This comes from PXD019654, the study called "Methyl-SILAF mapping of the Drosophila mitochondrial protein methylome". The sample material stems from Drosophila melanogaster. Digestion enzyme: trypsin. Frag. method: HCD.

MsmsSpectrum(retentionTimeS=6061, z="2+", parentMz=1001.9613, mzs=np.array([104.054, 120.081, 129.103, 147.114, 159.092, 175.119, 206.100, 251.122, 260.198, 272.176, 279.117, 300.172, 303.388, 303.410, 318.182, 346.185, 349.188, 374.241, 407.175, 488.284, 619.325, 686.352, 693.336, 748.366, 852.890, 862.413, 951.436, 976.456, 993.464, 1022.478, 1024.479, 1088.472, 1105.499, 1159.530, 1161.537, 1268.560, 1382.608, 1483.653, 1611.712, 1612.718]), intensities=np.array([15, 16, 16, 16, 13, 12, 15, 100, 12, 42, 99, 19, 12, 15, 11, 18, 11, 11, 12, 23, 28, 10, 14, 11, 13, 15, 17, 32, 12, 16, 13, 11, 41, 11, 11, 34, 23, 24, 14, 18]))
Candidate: MFIGATNYENNEMNNIK
Probability correct: 99%
Formula: C85H131N23O29S2
Calculated monoisotopic mass: 2001.8924 Da
Mass error: +7.8 ppm
Explained intensity: 67%
Source protein: Aconitate hydratase, mitochondrial (mAcon1, Q9VIE8)
Position in protein: 625-641
Protein's organism: Drosophila melanogaster
Residues whose order the peaks leave open: M1-F2, G4-A5
Annotated peaks: 147.11 -> y1; 260.20 -> y2; 374.24 -> y3; 488.28 -> y4; 619.33 -> y5; 748.37 -> y6; 862.41 -> y7; 976.46 -> y8; 1105.50 -> y9; 1268.56 -> y10; 1382.61 -> y11; 1483.65 -> y12; 1611.71 -> y14; 279.12 -> b2; 129.10 -> y1-18; 1088.47 -> y9-17; 251.12 -> a2; 318.18 -> internal FIG; 104.05 -> imm. M; 120.08 -> imm. F; 1612.72 -> y14+i